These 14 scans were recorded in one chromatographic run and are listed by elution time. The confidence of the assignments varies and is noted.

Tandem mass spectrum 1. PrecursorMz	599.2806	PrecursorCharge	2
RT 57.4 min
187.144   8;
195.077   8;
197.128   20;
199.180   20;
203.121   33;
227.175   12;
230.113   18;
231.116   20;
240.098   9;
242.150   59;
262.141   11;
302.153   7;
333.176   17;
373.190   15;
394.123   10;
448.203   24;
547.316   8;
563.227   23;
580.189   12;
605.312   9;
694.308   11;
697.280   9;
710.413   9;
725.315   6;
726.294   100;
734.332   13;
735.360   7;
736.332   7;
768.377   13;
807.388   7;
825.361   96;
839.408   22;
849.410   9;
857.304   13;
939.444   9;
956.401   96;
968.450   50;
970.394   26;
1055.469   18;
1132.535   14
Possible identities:
* AAVMVYDDAN[Deamidated]K 0.99
Backbone bonds with an ion: 8 of 10
Neutral mass: 1196.547 Da
Peaks accounted for:
- int. VM-CO, 203.121
- int. VM, 231.116
- b3, 242.150
- y2, 262.141
- int. AVM, 302.153
- y3, 333.176
- b4, 373.190
- int. YDD, 394.123
- y4, 448.203
- y5, 563.227
- y6, 726.294
- y7, 825.361
- y8, 956.401
- y9, 1055.469

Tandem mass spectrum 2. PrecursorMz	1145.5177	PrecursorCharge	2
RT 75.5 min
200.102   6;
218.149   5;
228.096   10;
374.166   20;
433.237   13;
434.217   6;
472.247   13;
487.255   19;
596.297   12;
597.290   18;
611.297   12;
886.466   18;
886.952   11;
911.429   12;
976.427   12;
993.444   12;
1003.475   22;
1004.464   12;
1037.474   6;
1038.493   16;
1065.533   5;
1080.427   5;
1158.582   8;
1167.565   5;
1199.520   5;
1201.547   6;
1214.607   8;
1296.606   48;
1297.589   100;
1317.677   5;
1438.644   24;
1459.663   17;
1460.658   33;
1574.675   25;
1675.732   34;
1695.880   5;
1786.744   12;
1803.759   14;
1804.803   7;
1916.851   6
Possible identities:
* SSAQLQTNYPSSDN[Deamidated]SLYTNAK 0.75
* SSAQLQTNYPSSDNSLYTN[Deamidated]AK 0.10
The peaks do not settle the modification site.
Neutral mass: 2289.021 Da
Peaks accounted for (best match):
- int. AQ, 200.102
- y2, 218.149
- b3-H2O, 228.096
- b4, 374.166
- y4, 433.237
- b5, 487.255
- y5, 596.297
- b6-H2O, 597.290
- y8, 911.429
- b9-NH3, 976.427
- b9, 993.444
- y12, 1297.589
- y13, 1460.658
- y14, 1574.675
- y15, 1675.732
- y16-NH3, 1786.744
- y16, 1803.759
- y17, 1916.851

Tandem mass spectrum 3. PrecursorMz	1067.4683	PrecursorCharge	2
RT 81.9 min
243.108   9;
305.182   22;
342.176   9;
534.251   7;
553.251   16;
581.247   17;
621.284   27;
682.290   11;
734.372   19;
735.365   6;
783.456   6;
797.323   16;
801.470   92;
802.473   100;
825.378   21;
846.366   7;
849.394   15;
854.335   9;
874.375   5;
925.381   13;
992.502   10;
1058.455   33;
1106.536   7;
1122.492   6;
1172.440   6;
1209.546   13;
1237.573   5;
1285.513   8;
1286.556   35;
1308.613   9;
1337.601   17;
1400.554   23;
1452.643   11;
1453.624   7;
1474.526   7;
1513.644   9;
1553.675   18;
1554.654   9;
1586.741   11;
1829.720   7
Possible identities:
* [Gln->pyro-Glu]-QFQGHTDGASC[Carbamidomethyl]IDISNDGTK 0.99
Backbone bonds with an ion: 13 of 19
Neutral mass: 2132.922 Da
Peaks accounted for:
- y3, 305.182
- y5, 534.251
- y10-NH3^2, 553.251
- b5, 581.247
- y6, 621.284
- b6, 682.290
- y7, 734.372
- b7, 797.323
- y8, 849.394
- b8, 854.335
- y17^2, 874.375
- b9, 925.381
- parent-H2O^2, 1058.455
- y10, 1122.492
- b11, 1172.440
- y11, 1209.546
- b12, 1285.513
- y13, 1337.601
- b13, 1400.554
- y14, 1452.643
- b14, 1513.644
- y15, 1553.675
- b17, 1829.720

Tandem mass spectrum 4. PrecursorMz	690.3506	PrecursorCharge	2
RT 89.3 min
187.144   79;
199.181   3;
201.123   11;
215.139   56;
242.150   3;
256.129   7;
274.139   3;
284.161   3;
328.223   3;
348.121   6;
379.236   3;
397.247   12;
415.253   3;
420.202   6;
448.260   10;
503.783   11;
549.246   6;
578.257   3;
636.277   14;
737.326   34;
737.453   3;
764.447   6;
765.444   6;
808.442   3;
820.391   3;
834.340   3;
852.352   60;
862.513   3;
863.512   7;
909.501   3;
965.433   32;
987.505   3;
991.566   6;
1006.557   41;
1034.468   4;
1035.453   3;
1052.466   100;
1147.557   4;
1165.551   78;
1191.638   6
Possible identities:
* TIISLDTSQ[Deamidated]MNR 0.95
Backbone bonds with an ion: 8 of 11
Neutral mass: 1378.687 Da
Peaks accounted for:
- a2, 187.144
- int. IS, 201.123
- b2, 215.139
- b3, 328.223
- int. SQ[Deamidated]M, 348.121
- b4-H2O, 397.247
- b4, 415.253
- y3, 420.202
- y4, 549.246
- y5, 636.277
- y6, 737.326
- y7-H2O, 834.340
- y7, 852.352
- y8, 965.433
- y9, 1052.466
- y10, 1165.551

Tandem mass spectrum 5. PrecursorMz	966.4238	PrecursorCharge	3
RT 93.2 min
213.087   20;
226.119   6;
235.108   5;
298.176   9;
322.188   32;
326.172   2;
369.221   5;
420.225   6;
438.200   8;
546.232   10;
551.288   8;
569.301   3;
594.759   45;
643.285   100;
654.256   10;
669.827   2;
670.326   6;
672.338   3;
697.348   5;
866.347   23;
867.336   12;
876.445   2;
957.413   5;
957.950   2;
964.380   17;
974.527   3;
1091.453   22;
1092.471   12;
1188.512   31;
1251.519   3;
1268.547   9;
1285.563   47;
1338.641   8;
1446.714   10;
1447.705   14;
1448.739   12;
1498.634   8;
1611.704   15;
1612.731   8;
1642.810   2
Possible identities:
* EGPTALQDSNSGEPDIPPPQPDC[Carbamidomethyl]GDFR picked at isotope +1 0.80
* EGPTALQDSN[Deamidated]SGEPDIPPPQPDC[Carbamidomethyl]GDFR 0.10
A deamidated peptide is hard to tell from a heavier isotope of the unmodified one.
Neutral mass: 2896.250 Da (M+1 peak)
Peaks accounted for (best match):
- int. PD, 213.087
- int. PQ, 226.119
- y2, 322.188
- int. PDI, 326.172
- int. PPPQ, 420.225
- b5-H2O, 438.200
- y9^2, 546.232
- b6-H2O, 551.288
- y10^2, 594.759
- y11^2, 643.285
- b7, 697.348
- y7, 866.347
- y9, 1091.453
- y10, 1188.512
- b13-H2O, 1268.547
- y11, 1285.563
- b15, 1498.634
- b16, 1611.704

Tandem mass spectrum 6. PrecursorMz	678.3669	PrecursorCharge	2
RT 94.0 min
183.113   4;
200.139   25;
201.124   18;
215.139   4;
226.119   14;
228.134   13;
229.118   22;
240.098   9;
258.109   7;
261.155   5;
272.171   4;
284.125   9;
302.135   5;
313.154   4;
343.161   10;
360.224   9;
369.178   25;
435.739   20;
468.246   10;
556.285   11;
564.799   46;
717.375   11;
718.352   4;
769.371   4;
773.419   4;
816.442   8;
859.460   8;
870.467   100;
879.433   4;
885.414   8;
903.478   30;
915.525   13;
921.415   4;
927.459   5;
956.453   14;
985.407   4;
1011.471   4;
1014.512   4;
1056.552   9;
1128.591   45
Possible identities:
* NLPQSVIEN[Deamidated]VGGK 0.99
Backbone bonds with an ion: 6 of 12
Neutral mass: 1354.719 Da
Peaks accounted for:
- a2, 200.139
- b2, 228.134
- y3, 261.155
- y4, 360.224
- y11-NH3^2, 556.285
- y11^2, 564.799
- y7, 717.375
- y8, 816.442
- y9, 903.478
- y10-NH3, 1014.512
- y11, 1128.591

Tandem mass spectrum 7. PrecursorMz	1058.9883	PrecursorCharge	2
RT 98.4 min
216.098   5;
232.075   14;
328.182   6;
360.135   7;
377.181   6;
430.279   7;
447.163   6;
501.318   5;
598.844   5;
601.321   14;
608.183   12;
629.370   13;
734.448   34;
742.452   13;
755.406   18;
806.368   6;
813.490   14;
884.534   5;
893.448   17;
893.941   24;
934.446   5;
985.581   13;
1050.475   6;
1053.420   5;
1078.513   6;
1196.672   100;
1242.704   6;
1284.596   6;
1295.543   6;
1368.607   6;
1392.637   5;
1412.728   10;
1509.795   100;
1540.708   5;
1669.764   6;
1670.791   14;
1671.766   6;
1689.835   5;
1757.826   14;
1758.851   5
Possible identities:
* AC[Carbamidomethyl]QSC[Carbamidomethyl]PSEPNTAALQAALAR picked at isotope +1 0.75
* AC[Carbamidomethyl]Q[Deamidated]SC[Carbamidomethyl]PSEPNTAALQAALAR 0.10
Neutral mass: 2115.962 Da (M+1 peak)
Peaks accounted for (best match):
- int. QS, 216.098
- b2, 232.075
- b3, 360.135
- y4, 430.279
- b4, 447.163
- y5, 501.318
- y12^2, 598.844
- y6, 629.370
- y7, 742.452
- y15^2, 755.406
- y8, 813.490
- y9, 884.534
- y18-NH3^2, 934.446
- y10, 985.581
- y12, 1196.672
- y14, 1412.728
- y15, 1509.795

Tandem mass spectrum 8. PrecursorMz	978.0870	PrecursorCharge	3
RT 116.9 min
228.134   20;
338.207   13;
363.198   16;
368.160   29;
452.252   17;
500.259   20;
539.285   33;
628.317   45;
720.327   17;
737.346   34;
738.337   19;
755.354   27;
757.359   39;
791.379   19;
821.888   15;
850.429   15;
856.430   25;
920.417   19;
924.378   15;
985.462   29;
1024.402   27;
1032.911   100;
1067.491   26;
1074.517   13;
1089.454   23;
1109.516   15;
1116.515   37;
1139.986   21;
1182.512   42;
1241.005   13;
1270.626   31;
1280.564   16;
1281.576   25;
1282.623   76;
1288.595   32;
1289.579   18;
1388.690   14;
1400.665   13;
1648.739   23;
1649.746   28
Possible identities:
* [Gln->pyro-Glu]-QILNSDTIGC[Carbamidomethyl]C[Carbamidomethyl]GDDNGLMEVEGAHTSR 0.99
Backbone bonds with an ion: 15 of 26
Neutral mass: 2931.239 Da
Peaks accounted for:
- int. LN, 228.134
- b3, 338.207
- y3, 363.198
- b4, 452.252
- y4, 500.259
- b5, 539.285
- y6, 628.317
- b7-H2O, 737.346
- b7-NH3, 738.337
- b7, 755.354
- y7, 757.359
- b8-H2O, 850.429
- y8, 856.430
- y17^2, 924.378
- y9, 985.462
- y19-NH3^2, 1024.402
- y19^2, 1032.911
- b10-H2O, 1067.491
- y20^2, 1089.454
- y10, 1116.515
- y21^2, 1139.986
- y23^2, 1241.005
- y13, 1400.665

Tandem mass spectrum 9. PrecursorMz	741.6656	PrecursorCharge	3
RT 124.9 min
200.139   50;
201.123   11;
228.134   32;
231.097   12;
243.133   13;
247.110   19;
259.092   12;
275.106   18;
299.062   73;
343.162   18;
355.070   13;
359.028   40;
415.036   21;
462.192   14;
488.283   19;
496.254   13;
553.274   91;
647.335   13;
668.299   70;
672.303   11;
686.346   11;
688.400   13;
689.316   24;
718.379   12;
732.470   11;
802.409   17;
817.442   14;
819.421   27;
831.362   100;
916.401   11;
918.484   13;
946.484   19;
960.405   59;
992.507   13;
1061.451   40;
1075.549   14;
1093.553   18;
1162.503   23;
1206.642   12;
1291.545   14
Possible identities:
* NLDFQALEETTEYDGGYTR picked at isotope +1 0.90
Backbone bonds with an ion: 11 of 18
Neutral mass: 2221.975 Da (M+1 peak)
Peaks accounted for:
- a2, 200.139
- b2, 228.134
- int. ET, 231.097
- int. LE, 243.133
- int. EE, 259.092
- b3, 343.162
- y4, 496.254
- y5, 553.274
- y6, 668.299
- b6-NH3, 672.303
- b7, 802.409
- y7, 831.362
- y8, 960.405
- y9, 1061.451
- y10, 1162.503
- y11, 1291.545

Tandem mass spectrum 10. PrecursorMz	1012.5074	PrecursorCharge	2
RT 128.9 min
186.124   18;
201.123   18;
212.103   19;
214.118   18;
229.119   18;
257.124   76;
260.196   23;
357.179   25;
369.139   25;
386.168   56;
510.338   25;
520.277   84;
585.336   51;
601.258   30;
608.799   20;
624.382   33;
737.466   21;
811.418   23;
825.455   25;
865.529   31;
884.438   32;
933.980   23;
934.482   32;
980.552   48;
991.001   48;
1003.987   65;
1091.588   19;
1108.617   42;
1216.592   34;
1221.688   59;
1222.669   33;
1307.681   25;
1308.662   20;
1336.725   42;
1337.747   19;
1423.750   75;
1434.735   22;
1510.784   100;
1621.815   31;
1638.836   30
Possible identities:
* [Carbamyl]-NVEQSSDLQDQLNHLLK 0.99
Backbone bonds with an ion: 14 of 16
Neutral mass: 2023.000 Da
Peaks accounted for:
- int. VE-CO, 201.123
- int. VE, 229.119
- b2, 257.124
- y2, 260.196
- int. VEQ, 357.179
- b3-NH3, 369.139
- b3, 386.168
- y4, 510.338
- b5, 601.258
- y5, 624.382
- y6, 737.466
- y14-NH3^2, 811.418
- y7, 865.529
- y15^2, 884.438
- y16^2, 933.980
- y16^2 M+1, 934.482
- y8, 980.552
- parent-NH3^2, 1003.987
- y9-NH3, 1091.588
- y9, 1108.617
- y10, 1221.688
- y11, 1336.725
- y12, 1423.750
- y13, 1510.784
- y14-NH3, 1621.815
- y14, 1638.836

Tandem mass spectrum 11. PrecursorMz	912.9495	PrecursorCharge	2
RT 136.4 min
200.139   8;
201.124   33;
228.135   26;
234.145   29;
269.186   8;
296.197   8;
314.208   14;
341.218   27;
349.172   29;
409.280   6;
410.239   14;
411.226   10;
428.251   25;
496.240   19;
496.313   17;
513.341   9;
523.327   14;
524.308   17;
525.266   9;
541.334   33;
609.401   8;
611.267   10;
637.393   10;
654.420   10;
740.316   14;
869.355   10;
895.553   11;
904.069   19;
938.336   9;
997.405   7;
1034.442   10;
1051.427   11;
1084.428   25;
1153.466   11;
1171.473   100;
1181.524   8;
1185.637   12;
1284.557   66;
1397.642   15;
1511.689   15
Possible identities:
* SLLNLLSSQEEDFN[Deamidated]SK 0.99
Backbone bonds with an ion: 12 of 15
Neutral mass: 1823.884 Da
Peaks accounted for:
- int. LN-CO, 200.139
- b2, 201.124
- int. LN, 228.135
- y2, 234.145
- b3-H2O, 296.197
- b3, 314.208
- int. LLN, 341.218
- y3, 349.172
- b4-H2O, 410.239
- b4-NH3, 411.226
- b4, 428.251
- y4, 496.240
- a5, 513.341
- b5-H2O, 523.327
- b5-NH3, 524.308
- b5, 541.334
- y5, 611.267
- b6-NH3, 637.393
- b6, 654.420
- y6, 740.316
- y7, 869.355
- y8, 997.405
- y10-H2O, 1153.466
- y10, 1171.473
- y11, 1284.557
- y12, 1397.642
- y13, 1511.689

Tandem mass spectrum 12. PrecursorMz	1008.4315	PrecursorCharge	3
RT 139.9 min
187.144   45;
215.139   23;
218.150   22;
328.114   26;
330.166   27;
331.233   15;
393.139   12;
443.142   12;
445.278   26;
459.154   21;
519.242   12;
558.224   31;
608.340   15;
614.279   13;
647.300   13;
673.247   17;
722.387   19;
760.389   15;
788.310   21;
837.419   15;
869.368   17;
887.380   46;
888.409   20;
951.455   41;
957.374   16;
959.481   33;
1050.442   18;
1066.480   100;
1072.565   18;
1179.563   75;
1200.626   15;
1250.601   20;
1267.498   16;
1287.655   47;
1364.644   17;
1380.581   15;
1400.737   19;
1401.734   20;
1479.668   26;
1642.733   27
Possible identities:
* TLDPDDMVYC[Carbamidomethyl]GIYDNALDNDNYNLAK picked at isotope +1 0.90
Backbone bonds with an ion: 18 of 25
Neutral mass: 3022.273 Da (M+1 peak)
Peaks accounted for:
- a2, 187.144
- b2, 215.139
- y2, 218.150
- int. DPD, 328.114
- b3, 330.166
- y3, 331.233
- int. YDN, 393.139
- int. DPDD, 443.142
- y4, 445.278
- int. PDDM, 459.154
- int. PDDMV, 558.224
- y5, 608.340
- y6, 722.387
- b7, 788.310
- b8-H2O, 869.368
- b8, 887.380
- y8, 951.455
- b9, 1050.442
- y9, 1066.480
- y10, 1179.563
- y11, 1250.601
- b11, 1267.498
- y12, 1364.644
- b12, 1380.581
- y13, 1479.668
- y14, 1642.733

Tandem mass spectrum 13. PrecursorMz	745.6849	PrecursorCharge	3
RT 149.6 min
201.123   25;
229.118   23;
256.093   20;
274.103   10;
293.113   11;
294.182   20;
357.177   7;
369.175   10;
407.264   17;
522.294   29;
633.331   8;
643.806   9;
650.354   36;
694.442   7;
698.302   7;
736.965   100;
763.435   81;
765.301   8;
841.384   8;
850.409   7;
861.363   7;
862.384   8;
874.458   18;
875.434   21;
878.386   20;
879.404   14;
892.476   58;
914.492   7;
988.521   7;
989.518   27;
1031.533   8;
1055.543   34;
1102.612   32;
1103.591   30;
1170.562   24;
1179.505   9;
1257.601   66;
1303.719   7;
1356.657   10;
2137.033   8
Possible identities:
* IDIDNSGYVSDYELQDLFK picked at isotope +1 0.60
* IDIDN[Deamidated]SGYVSDYELQDLFK 0.30
A deamidated peptide is hard to tell from a heavier isotope of the unmodified one.
Neutral mass: 2234.033 Da (M+1 peak)
Peaks accounted for (best match):
- a2, 201.123
- b2, 229.118
- int. YE, 293.113
- y2, 294.182
- int. LQD, 357.177
- y3, 407.264
- y4, 522.294
- y5-NH3, 633.331
- y5, 650.354
- b7-NH3, 698.302
- y6, 763.435
- b8-NH3, 861.363
- y7-H2O, 874.458
- y7-NH3, 875.434
- b8, 878.386
- y7, 892.476
- y8, 1055.543
- y9, 1170.562
- b11, 1179.505
- y10, 1257.601
- y11, 1356.657

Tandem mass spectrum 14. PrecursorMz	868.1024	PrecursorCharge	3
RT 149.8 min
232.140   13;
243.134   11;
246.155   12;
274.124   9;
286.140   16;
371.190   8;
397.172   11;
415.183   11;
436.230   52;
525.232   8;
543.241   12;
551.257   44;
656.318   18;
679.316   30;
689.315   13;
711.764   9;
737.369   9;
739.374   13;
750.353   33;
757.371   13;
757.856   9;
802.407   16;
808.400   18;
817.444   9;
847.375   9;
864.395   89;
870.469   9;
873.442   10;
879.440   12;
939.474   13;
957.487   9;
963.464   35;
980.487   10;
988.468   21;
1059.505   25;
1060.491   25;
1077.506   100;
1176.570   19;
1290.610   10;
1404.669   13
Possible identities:
* GDLEQLTSLLQNNVNVNAQN[Deamidated]GFGR 0.99
Backbone bonds with an ion: 16 of 23
Neutral mass: 2601.285 Da
Peaks accounted for:
- y2, 232.140
- int. LE, 243.134
- b3, 286.140
- int. LEQ, 371.190
- b4-H2O, 397.172
- b4, 415.183
- y4, 436.230
- b5-H2O, 525.232
- b5, 543.241
- y5, 551.257
- y6, 679.316
- y7, 750.353
- b7, 757.371
- y8-NH3, 847.375
- y8, 864.395
- b9-H2O, 939.474
- b9, 957.487
- y9, 963.464
- y10, 1077.506
- y11, 1176.570
- y12, 1290.610
- y13, 1404.669

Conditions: The sample was sourced from Homo sapiens. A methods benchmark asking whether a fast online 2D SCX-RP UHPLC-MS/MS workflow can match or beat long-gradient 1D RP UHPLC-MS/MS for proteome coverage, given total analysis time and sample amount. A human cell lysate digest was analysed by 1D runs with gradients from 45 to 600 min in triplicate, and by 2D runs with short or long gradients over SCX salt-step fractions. Recorded for this sample: run type: fraction series; material: cell lysate tryptic digest; method: 2D SCX-RP UHPLC-MS/MS, long gradients; fraction: SCX 10 mM salt step. Enzymatic digestion was performed using trypsin. Ion dissociation was performed by HCD.